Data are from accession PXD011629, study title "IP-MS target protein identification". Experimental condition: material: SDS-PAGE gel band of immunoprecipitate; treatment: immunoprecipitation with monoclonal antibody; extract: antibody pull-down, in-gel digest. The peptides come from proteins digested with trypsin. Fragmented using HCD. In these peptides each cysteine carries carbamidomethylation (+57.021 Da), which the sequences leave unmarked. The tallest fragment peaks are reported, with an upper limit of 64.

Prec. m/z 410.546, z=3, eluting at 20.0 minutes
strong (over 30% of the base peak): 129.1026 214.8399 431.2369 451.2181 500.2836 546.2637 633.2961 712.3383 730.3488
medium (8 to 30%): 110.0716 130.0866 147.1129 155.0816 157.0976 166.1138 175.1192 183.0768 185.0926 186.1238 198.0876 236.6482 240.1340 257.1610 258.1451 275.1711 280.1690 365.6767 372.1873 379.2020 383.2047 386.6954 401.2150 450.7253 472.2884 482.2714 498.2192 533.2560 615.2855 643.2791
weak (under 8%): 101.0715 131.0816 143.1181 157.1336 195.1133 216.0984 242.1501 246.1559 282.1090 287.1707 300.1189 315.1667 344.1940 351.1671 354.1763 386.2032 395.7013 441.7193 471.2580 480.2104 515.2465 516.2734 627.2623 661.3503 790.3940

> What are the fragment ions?
175.1192 -> y1 +R, 246.1559 -> y2 +A, 431.2369 -> y4 +GQ, 546.2637 -> y5 +D, 633.2961 -> y6 +S, 730.3488 -> y7 +P, 365.6767 -> y7++, 186.1238 -> b2 +GK, 401.2150 -> b5 +GSA, 500.2836 -> b6 +V, 615.2855 -> y6-H2O, 712.3383 -> y7-H2O, 383.2047 -> b5-H2O, 482.2714 -> b6-H2O, 472.2884 -> a6, 157.0976 -> internal-PS-CO, 185.0926 -> internal-PS, 198.0876 -> internal-GSA-H2O, 216.0984 -> internal-GSA, 240.1340 -> internal-SAV-H2O, 258.1451 -> internal-SAV, 282.1090 -> internal-PSD-H2O, 300.1189 -> internal-PSD, 315.1667 -> internal-GSAV, 344.1940 -> internal-KGSA, 101.0715 -> imm(Q)

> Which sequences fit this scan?
1. GKGSAVPSDGQAR	99%

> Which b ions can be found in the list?
b2, b5 and b6.

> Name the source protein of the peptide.
Single-stranded DNA-binding protein 3 (SSBP3, Q9BWW4, Homo sapiens), residues 5 to 17.

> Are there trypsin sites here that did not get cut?
missed=1; after K2.

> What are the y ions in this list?
y1, y2, y4, y5, y6 and y7.